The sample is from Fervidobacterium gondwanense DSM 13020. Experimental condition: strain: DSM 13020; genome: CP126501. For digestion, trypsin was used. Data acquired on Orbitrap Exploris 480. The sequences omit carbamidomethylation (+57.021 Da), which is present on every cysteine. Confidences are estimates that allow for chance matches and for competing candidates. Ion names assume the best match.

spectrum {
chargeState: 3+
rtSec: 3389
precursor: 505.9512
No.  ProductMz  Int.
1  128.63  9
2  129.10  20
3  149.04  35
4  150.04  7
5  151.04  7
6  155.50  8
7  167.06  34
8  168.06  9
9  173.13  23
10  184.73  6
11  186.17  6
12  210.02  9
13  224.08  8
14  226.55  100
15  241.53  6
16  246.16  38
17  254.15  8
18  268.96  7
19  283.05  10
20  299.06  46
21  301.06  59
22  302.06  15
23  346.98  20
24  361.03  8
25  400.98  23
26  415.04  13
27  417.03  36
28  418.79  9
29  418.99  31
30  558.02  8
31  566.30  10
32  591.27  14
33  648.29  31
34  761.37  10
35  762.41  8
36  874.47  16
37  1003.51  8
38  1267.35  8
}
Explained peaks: 246.16 (y2), 591.27 (y5), 648.29 (y6), 761.37 (y7), 874.47 (y8), 1003.51 (y9), 566.30 (y10++), 254.15 (b3-H2O), 173.13 (a2)
Best candidate: VTALKEILGETDAR
Conf.: near certain, 99%
Could also be: n/a
Modifications: none
Share of listed intensity explained: 22%
Precursor neutral mass: 1514.832 Da
Stretches of unproven order: V1-L4, E10-D12, A13-R14